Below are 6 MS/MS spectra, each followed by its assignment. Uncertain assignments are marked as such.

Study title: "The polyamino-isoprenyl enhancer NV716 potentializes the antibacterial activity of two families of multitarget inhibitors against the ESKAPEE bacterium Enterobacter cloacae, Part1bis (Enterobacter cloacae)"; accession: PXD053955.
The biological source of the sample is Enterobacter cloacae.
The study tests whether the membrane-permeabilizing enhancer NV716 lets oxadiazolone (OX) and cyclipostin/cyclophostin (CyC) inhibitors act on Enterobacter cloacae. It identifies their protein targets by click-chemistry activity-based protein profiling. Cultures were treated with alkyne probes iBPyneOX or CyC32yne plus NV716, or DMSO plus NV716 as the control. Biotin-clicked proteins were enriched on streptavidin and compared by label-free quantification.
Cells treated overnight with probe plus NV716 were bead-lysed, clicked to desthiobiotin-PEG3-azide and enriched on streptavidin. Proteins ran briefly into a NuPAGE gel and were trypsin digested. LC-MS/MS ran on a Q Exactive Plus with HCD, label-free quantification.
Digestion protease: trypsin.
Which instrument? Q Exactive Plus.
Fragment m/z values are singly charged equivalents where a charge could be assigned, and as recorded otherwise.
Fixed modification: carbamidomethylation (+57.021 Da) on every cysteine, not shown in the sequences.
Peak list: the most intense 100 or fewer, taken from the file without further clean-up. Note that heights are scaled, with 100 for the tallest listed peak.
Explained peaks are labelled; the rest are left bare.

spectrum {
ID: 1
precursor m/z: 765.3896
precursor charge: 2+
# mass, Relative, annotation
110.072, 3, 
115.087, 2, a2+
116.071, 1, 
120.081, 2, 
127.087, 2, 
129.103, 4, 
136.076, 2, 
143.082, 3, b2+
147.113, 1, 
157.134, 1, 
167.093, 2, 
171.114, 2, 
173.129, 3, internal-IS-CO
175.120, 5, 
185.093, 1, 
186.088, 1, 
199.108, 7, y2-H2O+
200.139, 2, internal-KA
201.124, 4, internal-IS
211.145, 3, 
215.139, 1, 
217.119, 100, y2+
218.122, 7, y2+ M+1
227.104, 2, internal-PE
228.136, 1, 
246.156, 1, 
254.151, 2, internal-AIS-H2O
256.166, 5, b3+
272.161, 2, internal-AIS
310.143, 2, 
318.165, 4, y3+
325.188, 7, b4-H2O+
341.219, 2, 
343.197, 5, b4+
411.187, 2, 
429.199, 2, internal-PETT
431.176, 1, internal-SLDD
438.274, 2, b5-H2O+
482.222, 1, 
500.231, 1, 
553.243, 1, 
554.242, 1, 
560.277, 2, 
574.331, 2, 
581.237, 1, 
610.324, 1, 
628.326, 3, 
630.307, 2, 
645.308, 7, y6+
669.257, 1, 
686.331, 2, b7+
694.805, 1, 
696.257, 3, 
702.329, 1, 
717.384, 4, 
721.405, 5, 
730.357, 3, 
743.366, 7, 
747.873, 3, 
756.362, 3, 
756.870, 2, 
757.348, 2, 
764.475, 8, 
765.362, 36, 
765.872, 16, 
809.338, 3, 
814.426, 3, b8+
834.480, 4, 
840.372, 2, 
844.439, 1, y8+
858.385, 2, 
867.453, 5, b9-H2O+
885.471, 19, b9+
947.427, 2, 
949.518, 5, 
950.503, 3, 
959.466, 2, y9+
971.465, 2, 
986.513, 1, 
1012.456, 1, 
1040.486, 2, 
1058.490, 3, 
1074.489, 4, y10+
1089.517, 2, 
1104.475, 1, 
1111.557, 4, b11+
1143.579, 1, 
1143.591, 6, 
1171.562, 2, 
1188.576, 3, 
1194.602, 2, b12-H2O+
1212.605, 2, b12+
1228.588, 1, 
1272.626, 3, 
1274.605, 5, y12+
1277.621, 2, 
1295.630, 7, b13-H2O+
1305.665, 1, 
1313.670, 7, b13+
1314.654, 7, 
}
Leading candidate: AAISLDDKAPETTPT, probability 99%
Monoisotopic mass: 1528.7621 Da
Organism: Enterobacter cloacae
Measured neutral mass: 1528.765 Da
Termini: one end was not made by the enzyme

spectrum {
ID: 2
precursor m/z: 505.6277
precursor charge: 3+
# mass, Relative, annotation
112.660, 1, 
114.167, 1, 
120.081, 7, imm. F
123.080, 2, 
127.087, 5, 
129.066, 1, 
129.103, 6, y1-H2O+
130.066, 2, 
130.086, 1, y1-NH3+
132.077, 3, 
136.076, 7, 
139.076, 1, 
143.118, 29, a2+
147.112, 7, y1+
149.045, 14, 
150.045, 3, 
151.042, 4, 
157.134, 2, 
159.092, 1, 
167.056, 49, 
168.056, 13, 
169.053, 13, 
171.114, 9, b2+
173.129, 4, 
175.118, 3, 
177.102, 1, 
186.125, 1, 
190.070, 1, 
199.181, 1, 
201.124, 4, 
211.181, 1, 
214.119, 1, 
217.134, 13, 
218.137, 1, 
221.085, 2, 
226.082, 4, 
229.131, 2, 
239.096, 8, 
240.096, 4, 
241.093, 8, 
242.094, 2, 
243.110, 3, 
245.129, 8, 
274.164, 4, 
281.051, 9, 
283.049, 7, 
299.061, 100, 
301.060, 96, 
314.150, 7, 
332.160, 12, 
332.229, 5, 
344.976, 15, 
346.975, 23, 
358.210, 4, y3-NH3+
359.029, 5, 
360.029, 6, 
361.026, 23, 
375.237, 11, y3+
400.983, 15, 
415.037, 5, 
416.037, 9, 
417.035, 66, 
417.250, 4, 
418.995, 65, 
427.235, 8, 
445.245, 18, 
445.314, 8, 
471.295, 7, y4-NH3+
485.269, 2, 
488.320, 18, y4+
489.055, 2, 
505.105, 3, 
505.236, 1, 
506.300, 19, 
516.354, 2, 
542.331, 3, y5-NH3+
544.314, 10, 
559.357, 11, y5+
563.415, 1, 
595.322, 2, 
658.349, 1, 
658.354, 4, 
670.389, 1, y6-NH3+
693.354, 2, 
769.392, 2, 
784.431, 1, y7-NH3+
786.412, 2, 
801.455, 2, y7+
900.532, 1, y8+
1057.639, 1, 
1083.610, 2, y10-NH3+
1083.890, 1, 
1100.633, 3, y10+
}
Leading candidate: GLPFSIVNQALGK[Carbamyl]K, probability 40%
Measured neutral mass: 1513.861 Da

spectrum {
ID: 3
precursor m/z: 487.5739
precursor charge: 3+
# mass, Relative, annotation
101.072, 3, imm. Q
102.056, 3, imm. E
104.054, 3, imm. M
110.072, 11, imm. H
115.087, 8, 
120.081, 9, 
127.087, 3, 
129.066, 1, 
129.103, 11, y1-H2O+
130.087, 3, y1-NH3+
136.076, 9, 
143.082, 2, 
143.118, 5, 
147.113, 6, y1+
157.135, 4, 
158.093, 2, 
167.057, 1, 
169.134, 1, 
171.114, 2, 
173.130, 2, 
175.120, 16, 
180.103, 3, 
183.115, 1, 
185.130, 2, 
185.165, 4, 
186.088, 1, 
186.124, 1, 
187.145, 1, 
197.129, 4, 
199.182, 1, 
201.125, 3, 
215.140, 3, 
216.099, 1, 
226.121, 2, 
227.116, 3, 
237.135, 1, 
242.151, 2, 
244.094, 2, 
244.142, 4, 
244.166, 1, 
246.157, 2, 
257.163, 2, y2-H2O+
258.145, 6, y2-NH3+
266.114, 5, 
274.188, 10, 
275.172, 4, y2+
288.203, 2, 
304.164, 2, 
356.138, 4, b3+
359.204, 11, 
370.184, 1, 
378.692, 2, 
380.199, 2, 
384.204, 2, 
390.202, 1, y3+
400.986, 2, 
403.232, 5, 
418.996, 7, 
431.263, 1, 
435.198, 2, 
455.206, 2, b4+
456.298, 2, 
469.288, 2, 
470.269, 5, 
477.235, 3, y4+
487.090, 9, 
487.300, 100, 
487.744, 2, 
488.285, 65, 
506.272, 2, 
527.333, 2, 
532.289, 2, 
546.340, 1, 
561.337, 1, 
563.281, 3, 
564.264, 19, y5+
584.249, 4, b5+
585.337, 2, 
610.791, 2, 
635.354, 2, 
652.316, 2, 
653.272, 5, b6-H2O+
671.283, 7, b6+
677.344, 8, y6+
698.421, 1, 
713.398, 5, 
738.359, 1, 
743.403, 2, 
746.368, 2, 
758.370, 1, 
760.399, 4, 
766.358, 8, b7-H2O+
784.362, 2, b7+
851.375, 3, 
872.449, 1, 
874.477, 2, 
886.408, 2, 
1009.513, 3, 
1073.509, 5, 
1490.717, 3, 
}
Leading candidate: MSHVESLLSSN[Deamidated]QK, probability 99%
Monoisotopic mass: 1459.6977 Da
Measured neutral mass: 1459.700 Da

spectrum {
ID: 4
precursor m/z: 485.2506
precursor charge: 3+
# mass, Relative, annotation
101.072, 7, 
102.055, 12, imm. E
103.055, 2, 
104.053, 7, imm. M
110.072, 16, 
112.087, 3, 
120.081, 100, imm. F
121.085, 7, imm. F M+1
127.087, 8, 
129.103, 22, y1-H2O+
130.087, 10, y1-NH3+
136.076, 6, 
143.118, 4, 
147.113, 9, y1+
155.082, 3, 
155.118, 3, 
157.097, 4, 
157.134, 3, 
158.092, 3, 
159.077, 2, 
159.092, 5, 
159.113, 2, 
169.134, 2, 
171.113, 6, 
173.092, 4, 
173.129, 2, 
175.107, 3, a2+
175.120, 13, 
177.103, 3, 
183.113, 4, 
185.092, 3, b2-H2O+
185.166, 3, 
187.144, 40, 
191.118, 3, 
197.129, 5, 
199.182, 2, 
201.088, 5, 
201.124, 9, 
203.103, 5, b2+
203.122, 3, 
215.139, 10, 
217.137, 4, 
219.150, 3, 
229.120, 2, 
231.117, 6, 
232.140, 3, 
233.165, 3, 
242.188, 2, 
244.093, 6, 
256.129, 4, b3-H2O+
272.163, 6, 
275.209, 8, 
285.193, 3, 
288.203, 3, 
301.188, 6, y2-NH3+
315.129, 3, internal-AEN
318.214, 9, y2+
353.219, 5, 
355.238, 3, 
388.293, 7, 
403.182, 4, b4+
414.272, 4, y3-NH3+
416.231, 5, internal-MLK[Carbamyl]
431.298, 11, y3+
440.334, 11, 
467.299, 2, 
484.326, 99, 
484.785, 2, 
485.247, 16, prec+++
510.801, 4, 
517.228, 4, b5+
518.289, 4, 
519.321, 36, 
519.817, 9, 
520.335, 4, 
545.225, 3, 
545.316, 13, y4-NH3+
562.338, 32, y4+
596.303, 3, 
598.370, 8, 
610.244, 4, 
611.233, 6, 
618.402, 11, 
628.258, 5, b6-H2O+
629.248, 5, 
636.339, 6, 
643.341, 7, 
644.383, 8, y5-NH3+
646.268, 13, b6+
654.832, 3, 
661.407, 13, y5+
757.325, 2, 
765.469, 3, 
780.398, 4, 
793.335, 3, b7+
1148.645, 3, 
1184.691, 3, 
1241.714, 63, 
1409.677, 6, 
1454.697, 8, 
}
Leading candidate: TTAENEFVMLK[Carbamyl]K, probability 90%
Monoisotopic mass: 1452.7283 Da
Organism: Homo sapiens
Measured neutral mass: 1452.730 Da

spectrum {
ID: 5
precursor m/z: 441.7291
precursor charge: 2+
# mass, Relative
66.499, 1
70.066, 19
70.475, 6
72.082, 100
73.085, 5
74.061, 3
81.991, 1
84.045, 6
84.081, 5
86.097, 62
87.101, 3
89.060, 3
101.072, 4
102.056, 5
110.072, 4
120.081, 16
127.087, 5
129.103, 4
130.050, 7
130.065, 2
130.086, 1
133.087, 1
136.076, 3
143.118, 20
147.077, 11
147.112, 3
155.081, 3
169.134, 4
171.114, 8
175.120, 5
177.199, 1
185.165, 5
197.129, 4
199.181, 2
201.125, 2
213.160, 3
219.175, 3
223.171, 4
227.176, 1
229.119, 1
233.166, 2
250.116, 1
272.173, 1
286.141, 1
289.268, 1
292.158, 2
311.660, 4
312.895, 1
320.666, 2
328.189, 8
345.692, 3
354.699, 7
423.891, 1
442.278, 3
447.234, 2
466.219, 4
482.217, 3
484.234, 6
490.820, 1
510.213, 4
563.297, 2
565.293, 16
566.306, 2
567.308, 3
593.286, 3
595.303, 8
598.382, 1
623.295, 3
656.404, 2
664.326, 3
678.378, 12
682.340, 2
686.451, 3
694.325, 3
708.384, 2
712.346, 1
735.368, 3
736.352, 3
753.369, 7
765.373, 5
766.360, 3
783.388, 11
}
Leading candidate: no confident match
Measured neutral mass: 881.444 Da

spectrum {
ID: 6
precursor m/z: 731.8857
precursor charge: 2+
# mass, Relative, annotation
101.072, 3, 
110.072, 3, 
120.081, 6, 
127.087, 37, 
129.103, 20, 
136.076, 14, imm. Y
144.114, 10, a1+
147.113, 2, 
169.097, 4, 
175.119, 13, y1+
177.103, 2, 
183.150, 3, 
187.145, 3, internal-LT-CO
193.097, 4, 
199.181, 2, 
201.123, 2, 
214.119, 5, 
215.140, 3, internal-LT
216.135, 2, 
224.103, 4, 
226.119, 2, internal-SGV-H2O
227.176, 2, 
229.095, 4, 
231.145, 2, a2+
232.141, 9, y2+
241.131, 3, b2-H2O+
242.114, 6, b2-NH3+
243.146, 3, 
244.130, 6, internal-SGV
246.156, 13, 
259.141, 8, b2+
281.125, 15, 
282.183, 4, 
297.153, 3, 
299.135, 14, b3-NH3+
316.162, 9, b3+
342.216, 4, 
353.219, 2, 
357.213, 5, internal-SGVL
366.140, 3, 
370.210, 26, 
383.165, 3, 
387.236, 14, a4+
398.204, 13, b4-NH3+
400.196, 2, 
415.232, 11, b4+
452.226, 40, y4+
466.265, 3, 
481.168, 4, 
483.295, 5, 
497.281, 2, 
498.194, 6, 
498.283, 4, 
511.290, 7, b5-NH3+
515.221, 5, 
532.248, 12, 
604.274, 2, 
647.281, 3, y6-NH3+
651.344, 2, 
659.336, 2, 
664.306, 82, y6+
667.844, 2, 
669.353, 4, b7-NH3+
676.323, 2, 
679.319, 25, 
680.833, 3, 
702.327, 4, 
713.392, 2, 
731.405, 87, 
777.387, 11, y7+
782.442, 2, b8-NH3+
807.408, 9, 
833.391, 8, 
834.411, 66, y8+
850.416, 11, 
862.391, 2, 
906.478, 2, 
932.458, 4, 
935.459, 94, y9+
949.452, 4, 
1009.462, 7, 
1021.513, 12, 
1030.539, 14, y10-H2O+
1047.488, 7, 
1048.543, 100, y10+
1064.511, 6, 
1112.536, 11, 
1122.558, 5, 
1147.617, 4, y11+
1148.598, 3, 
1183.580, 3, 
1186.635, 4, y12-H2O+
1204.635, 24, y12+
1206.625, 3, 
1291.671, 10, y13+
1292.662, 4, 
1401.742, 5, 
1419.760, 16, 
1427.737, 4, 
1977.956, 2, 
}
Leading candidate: K[Carbamyl]SGVLTGLPDGYGR, probability 85%; [Carbamyl]-KSGVLTGLPDGYGR, probability 5%
The site of the modification is ambiguous.
Monoisotopic mass: 1461.7576 Da
Measured neutral mass: 1461.757 Da